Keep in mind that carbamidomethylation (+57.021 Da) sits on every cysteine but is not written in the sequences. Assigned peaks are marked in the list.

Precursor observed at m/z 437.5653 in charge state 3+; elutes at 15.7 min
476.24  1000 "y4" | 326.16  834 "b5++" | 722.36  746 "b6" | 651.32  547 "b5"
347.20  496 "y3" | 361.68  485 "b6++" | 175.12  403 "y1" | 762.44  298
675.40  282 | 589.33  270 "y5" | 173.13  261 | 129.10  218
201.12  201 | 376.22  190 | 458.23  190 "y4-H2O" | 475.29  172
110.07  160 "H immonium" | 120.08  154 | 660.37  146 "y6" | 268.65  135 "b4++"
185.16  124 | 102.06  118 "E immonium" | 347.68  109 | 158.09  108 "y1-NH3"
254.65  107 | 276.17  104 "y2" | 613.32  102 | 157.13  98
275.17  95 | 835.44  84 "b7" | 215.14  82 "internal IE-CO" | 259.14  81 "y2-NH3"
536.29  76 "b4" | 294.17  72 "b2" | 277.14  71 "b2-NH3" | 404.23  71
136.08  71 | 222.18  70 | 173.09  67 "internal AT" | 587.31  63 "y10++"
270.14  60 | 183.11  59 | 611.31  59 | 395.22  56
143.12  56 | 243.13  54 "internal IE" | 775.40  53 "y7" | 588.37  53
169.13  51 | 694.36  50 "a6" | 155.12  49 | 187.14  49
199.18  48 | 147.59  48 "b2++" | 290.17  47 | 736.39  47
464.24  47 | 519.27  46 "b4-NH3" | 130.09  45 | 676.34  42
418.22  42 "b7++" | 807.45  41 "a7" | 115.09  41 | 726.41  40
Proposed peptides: {"HRIEDALQ[Deamidated]ATR": "firm"}
Modified residues: deamidation on Q8
Chemical formula: C54H91N19O19
Calculated mass: 1309.6739 Da
Mass error: +0.2 ppm

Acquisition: Conditions of this sample: organism: Homo sapiens; material: ancient dental calculus; protein fraction: insoluble (GuHCl). Peptides were generated by digestion with trypsin.